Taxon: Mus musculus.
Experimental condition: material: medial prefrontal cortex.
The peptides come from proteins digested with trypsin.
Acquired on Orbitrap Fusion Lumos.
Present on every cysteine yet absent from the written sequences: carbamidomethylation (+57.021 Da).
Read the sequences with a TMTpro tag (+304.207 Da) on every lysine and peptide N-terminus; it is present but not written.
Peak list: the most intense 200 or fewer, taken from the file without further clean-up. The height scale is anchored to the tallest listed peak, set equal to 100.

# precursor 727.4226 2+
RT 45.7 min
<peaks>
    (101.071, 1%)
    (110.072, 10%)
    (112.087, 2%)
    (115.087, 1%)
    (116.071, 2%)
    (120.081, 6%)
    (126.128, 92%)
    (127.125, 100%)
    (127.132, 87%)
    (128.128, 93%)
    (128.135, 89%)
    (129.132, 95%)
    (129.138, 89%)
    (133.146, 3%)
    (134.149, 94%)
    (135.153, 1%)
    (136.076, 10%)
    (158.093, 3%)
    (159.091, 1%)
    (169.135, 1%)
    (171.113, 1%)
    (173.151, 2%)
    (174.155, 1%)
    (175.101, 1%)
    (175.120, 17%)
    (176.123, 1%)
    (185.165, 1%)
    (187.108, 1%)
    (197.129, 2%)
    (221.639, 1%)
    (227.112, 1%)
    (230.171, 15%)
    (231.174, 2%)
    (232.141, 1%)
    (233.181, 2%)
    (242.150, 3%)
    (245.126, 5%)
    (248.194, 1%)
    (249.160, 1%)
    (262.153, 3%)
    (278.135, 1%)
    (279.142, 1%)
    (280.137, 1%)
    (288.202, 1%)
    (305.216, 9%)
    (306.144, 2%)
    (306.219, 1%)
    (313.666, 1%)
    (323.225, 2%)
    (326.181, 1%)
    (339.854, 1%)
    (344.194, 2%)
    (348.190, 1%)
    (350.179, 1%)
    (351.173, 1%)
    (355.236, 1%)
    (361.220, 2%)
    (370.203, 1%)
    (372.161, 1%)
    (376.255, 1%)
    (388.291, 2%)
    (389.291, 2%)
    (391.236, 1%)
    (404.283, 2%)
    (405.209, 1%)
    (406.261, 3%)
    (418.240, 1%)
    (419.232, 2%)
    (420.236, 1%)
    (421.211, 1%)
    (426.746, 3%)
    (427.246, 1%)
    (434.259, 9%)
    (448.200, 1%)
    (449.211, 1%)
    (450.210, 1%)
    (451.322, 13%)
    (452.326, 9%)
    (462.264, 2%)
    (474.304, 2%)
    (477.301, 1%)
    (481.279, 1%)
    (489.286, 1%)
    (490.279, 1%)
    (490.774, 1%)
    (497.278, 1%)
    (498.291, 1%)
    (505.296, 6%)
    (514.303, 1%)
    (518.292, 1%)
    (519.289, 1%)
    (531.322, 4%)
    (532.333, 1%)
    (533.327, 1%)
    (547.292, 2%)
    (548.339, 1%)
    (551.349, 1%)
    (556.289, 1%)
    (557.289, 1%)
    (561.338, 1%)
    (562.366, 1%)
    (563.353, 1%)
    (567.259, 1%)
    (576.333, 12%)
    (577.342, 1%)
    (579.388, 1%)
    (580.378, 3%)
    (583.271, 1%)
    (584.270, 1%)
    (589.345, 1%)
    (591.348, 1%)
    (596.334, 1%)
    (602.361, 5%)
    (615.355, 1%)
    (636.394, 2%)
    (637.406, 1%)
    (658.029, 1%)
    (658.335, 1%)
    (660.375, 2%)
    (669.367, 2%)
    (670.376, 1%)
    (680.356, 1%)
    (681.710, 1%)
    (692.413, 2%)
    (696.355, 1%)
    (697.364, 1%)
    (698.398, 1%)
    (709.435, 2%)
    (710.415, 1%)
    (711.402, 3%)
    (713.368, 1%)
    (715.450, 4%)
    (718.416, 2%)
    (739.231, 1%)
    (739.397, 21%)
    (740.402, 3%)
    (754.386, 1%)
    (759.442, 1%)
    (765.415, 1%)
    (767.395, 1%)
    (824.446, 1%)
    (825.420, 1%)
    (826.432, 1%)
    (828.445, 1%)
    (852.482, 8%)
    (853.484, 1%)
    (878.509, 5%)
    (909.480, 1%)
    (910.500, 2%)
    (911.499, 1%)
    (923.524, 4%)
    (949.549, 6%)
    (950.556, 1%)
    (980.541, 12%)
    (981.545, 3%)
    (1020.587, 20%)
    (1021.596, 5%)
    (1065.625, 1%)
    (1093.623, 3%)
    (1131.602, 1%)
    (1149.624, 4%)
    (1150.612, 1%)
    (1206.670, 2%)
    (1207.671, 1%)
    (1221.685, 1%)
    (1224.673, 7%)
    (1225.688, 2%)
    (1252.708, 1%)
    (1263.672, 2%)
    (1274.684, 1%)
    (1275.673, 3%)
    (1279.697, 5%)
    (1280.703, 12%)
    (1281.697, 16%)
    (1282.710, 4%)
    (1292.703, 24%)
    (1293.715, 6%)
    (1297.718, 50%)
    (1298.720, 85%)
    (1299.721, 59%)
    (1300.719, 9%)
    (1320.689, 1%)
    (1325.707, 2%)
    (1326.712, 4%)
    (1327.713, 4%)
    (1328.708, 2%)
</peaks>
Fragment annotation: 112.087 = R-NH3 immonium, 126.128 = tag reporter, 127.125 = tag reporter, 127.132 = tag reporter, 128.128 = tag reporter, 128.135 = tag reporter, 129.132 = tag reporter, 129.138 = tag reporter, 133.146 = tag reporter, 134.149 = tag reporter, 135.153 = tag reporter, 136.076 = Y immonium, 158.093 = y(1)-NH3, 175.120 = y(1), 176.123 = y(1) 13C, 242.150 = LAG internal, 245.126 = y(2)-NH3, 262.153 = y(2), 305.216 = whole tag, 306.144 = AAY internal, 306.219 = whole tag 13C, 344.194 = y(3)-NH3, 348.190 = AYL internal, 355.236 = LAGL internal, 361.220 = y(3), 406.261 = a(1), 419.232 = AAYL internal, 420.236 = AAYL internal 13C, 434.259 = b(1), 474.304 = y(4), 477.301 = a(2), 505.296 = b(2), 514.303 = y(5)-NH3, 531.322 = y(5), 548.339 = a(3), 576.333 = b(3), 577.342 = b(3) 13C, 602.361 = y(6), 711.402 = a(4), 715.450 = y(7), 718.416 = precursor-H2O^2, 739.397 = b(4), 740.402 = b(4) 13C, 852.482 = b(5), 853.484 = b(5) 13C, 878.509 = y(8), 923.524 = b(6), 949.549 = y(9), 950.556 = y(9) 13C, 980.541 = b(7), 981.545 = b(7) 13C, 1020.587 = y(10), 1021.596 = y(10) 13C, 1065.625 = a(8), 1093.623 = b(8)
Ranking:
  EAAYLAGLVSR, very high, 99%
Modified residues: only the fixed ones; Chemical formula: C59[13C]7H109N15[15N]2O19; Explained intensity: 67%; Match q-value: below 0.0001; From protein: Heat shock 70 kDa protein 12B (Hspa12b, Q9CZJ2); Location: 221-231; Neutral mass: 1452.831 Da; Order not shown by the fragments: none